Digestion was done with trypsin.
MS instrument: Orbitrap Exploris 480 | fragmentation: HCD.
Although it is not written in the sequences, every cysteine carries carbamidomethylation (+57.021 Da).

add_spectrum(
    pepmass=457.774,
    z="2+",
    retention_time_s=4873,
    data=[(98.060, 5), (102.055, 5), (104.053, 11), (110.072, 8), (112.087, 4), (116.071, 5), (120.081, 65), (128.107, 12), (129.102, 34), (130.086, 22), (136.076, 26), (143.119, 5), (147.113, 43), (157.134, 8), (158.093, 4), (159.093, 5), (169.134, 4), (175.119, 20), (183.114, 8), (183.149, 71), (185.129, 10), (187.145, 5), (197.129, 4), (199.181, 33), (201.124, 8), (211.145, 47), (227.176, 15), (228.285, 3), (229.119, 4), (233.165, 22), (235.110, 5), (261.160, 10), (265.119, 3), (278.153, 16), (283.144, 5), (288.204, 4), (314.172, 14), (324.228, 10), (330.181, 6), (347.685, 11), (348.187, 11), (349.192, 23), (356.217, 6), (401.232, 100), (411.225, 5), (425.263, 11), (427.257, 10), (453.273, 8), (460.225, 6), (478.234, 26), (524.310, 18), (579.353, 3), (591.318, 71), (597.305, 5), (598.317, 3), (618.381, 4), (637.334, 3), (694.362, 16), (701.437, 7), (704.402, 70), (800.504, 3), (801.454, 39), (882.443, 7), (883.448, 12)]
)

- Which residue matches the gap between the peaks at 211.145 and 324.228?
  The spacing comes out at 113.083. That corresponds to leucine or isoleucine (L/I), residue mass 113.084.

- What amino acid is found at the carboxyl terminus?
  It is lysine (K).

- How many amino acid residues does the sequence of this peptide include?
  The peptide has 8 residues.

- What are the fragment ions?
  147.113  y_1
278.153  y_2
349.192  y_3
478.234  y_4
591.318  y_5
704.402  y_6
801.454  y_7
401.232  y_7²⁺
211.145  b_2
324.228  b_3
129.102  y_1-H2O
130.086  y_1-NH3
460.225  y_4-H2O
183.149  a_2
199.181  internal-LI-CO
227.176  internal-LI
314.172  internal-IEA
356.217  internal-LIE
427.257  internal-LIEA
453.273  internal-PLIE
524.310  internal-PLIEA
102.055  imm. E
104.053  imm. M

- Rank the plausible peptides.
  LPLIEAMK (prob. 0.99)